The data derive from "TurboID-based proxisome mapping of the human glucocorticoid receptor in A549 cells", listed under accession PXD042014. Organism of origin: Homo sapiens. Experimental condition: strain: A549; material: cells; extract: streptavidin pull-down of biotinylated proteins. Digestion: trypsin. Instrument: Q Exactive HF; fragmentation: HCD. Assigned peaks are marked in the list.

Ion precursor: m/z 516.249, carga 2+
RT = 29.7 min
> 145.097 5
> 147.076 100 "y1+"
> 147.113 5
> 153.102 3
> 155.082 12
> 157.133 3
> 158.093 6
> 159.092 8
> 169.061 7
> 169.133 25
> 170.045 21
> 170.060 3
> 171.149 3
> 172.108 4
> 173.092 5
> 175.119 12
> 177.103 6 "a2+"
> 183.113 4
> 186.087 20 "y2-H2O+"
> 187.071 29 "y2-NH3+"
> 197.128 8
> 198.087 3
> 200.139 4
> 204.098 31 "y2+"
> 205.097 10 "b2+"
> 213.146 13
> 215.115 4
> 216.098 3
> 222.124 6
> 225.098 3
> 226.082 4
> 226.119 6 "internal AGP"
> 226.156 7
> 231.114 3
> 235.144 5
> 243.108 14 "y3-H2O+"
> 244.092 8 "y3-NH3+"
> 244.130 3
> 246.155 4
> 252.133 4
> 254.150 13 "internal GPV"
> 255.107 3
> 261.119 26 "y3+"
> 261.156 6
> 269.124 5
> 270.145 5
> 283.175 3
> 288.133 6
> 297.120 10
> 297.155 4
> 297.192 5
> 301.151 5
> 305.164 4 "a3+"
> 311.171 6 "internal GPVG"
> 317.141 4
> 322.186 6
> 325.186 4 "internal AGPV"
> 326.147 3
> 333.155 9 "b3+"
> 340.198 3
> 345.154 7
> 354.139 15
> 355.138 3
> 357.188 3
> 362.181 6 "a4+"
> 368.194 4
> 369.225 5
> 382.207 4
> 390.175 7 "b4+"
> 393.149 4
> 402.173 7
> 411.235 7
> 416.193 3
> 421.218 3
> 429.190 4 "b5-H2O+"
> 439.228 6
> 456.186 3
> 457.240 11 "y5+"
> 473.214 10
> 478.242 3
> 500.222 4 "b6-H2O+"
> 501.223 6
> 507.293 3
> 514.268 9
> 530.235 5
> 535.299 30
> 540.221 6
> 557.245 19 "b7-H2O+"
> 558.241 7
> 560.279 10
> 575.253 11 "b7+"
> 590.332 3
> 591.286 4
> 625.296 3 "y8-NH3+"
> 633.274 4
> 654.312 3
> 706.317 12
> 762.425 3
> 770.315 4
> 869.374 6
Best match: FGQGGAGPVGGQ
Chance of being right: 0.99
Mods: none
Bond coverage: 7 of 11
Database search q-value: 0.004
Protein match: Splicing factor, proline- and glutamine-rich (SFPQ, P23246)
Location: 667-678
Termini: one end was not made by the enzyme